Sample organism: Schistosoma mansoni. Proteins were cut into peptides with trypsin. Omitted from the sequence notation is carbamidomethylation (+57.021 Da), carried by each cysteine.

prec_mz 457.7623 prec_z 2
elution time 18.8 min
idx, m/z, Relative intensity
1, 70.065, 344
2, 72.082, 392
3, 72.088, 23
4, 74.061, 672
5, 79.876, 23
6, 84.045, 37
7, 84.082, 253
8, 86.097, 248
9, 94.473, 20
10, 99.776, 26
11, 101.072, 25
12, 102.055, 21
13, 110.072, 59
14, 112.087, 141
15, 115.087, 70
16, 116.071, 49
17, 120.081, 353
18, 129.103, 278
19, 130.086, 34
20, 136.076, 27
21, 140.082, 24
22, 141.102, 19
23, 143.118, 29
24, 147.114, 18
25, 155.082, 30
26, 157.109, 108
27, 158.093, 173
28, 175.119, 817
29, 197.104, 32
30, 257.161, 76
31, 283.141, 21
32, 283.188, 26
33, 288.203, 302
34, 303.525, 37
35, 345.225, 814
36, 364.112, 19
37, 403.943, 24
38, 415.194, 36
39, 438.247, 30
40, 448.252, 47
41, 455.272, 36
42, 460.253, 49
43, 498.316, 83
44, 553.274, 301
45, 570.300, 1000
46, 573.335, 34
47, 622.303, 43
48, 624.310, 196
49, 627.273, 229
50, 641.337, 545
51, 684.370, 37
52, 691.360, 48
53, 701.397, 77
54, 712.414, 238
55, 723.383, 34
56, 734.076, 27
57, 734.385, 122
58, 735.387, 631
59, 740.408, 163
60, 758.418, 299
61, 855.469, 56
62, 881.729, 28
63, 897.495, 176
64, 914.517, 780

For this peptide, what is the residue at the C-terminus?
It is arginine (R).

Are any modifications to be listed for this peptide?
Modifications to report: none.

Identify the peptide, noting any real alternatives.
RGQIDAVR - 99%

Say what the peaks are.
imm V	72.082
imm Q-NH3	84.045
imm L/I	86.097
imm Q	101.072
imm R-NH3	112.087
y1-H2O	157.109
y1-NH3	158.093
y1	175.119
b2-NH3	197.104
y2-NH3	257.161
y3	345.225
b4-NH3	438.247
b4	455.272
y4	460.253
b5-NH3	553.274
b5	570.300
y5	573.335
b6-NH3	624.310
b6	641.337
y6-NH3	684.370
y6	701.397
a7	712.414
b7-NH3	723.383
b7	740.408
y7	758.418
precursor	914.517

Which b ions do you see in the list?
b4, b5, b6 and b7.

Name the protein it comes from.
Snf7-like protein (Bc-2) (Putative breast adenocarcinoma marker) (A0A5K4FDX5), residues 53 to 60.